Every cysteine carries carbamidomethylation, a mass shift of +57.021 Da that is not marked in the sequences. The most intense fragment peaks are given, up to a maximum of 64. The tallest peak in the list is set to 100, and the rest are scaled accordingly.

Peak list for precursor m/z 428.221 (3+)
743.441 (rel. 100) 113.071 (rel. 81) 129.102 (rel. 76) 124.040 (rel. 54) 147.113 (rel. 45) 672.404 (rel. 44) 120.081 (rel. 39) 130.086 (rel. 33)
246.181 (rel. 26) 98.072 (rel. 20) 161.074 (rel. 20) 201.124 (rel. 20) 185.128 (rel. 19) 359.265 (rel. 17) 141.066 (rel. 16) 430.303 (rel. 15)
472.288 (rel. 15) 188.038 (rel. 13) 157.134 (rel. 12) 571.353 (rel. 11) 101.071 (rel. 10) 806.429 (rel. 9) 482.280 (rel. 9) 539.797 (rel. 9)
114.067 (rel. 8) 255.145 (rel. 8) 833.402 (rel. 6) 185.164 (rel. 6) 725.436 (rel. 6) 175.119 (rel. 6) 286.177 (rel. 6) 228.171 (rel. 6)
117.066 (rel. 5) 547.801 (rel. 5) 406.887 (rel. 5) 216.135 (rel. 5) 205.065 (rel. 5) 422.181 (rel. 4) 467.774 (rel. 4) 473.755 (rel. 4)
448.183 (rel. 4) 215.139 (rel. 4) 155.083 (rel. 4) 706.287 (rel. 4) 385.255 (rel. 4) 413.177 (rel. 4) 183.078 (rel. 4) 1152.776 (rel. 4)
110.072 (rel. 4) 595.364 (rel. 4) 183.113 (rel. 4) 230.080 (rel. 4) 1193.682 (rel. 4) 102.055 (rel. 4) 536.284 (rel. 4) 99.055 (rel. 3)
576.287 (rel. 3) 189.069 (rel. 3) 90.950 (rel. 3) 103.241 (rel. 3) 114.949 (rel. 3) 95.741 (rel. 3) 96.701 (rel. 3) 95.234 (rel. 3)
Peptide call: GM[Oxidation]GSKDNFALVK [very strong]
Chemical formula: C55H91N15O18S | Bond coverage: 7 of 11 | Measured neutral mass: 1281.641 Da | Stretches of unproven order: G1-M2, G3-S4, K5-N7
Explained peaks:
129.102 → y(1)-H2O+
147.113 → y(1)+
120.081 → Imm-F
130.086 → y(1)-NH3+
246.181 → y(2)+
359.265 → y(3)+
141.066 → b(2)-CH4SO+
430.303 → y(4)+
539.797 → y(10)++
228.171 → y(2)-H2O+
406.887 → precursor-CH4SO+++
205.065 → b(2)+
467.774 → y(8)++
448.183 → internal DNFA
706.287 → b(7)+

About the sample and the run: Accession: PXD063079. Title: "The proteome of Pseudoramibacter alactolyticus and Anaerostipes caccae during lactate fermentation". Species listed for the study: Anaerostipes caccae and Pseudoramibacter alactolyticus. The proteins were cleaved with trypsin. Fragment spectra were generated by HCD and measured on Q Exactive.